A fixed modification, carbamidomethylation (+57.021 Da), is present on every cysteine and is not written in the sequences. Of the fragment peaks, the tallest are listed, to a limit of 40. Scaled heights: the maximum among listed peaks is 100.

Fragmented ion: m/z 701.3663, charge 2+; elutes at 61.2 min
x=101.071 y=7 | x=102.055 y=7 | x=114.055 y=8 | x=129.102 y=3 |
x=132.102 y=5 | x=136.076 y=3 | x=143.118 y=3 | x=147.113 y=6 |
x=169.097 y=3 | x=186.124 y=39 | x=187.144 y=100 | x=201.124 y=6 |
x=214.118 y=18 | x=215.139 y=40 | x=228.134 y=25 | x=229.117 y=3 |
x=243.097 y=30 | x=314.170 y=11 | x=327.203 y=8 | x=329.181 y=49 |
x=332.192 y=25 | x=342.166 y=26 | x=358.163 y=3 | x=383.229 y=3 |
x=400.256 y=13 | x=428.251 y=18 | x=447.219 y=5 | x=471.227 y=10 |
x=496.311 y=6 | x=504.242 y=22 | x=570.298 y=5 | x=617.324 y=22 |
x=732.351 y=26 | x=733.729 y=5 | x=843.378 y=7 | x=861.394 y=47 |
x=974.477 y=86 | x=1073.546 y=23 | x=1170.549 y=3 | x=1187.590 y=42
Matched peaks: 147.113: y1, 332.192: y3, 447.219: y4, 504.242: y5, 617.324: y6, 732.351: y7, 861.394: y8, 974.477: y9, 1073.546: y10, 1187.590: y11, 215.139: b2, 329.181: b3, 428.251: b4, 129.102: y1-18, 358.163: y7-17^2, 843.378: y8-18, 187.144: a2, 400.256: a4, 186.124: int(NV-28), 201.124: int(DL-28), 214.118: int(NV), 228.134: int(LN), 229.117: int(DL), 327.203: int(LNV), 101.071: immonium Q, 102.055: immonium E
Top candidate: TLNVLEDLGDGQK
Certainty: secure, 99%
Close rivals: nothing close
Cleavages seen: 10 of 12 | Protein match: Plastin-3 (PLS3, P13797) | Neutral mass: 1400.718 Da | Order not shown by the fragments: T1-L2, G11-Q12

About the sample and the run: The biological source of the sample is Homo sapiens. Conditions of this sample: strain: HCA2-hTert; material: primary fibroblasts; genotype: ATG7 knockout; treatment: heavy SILAC labeling (13C6 Arg, 13C6 Lys); time: 6 days of labeling; medium: SILAC MEM with 15% dialyzed FBS; setting: confluent quiescent culture. Fragmentation was carried out by HCD.